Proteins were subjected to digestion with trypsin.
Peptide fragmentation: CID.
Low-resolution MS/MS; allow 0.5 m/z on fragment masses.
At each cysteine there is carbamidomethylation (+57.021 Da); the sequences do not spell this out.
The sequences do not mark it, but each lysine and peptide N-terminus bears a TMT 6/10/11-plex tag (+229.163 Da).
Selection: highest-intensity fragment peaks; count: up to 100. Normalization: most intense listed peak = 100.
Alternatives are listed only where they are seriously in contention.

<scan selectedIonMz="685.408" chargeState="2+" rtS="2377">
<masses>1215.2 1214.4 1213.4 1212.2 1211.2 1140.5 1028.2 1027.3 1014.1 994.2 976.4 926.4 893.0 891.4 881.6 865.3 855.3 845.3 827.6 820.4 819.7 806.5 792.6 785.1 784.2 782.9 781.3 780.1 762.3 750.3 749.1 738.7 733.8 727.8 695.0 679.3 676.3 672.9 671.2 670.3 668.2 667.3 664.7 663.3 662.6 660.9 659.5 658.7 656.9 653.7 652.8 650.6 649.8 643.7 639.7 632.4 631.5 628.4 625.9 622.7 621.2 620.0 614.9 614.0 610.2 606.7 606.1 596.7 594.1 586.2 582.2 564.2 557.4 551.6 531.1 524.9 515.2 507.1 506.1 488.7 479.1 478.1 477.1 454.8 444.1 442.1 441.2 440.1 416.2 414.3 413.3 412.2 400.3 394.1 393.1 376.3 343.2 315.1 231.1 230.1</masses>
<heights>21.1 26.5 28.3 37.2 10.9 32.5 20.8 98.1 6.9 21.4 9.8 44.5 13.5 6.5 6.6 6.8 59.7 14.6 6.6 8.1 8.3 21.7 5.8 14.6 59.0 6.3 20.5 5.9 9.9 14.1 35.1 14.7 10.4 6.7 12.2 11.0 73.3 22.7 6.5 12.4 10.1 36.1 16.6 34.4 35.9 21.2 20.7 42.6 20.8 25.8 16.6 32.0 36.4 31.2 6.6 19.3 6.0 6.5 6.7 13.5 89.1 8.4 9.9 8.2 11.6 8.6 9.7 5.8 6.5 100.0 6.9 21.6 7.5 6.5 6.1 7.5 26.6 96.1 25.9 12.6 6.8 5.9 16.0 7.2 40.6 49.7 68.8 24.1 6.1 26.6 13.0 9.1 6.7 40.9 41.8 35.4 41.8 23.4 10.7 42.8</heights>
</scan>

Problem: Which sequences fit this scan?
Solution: ITAAYGSTK
Match confidence: 99%

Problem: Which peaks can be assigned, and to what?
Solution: 586.2 (b4), 1027.3 (y8), 621.2 (y4), 676.3 (prec-H2O++), 855.3 (y6), 784.2 (y5), 926.4 (y7), 343.2 (b1), 444.1 (b2), 376.3 (y1), 749.1 (b5), 515.2 (b3), 315.1 (a1), 806.5 (b6), 564.2 (y3), 994.2 (b8), 1028.2 (y8 isotope), 477.1 (y2), 785.1 (y5 isotope), 976.4 (b8-H2O), 865.3 (a7), 416.2 (a2), 478.1 (y2 isotope)

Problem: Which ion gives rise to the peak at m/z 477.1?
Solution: At m/z 477.1: y2, corresponding to the last 2 residues (TK), charge 1+.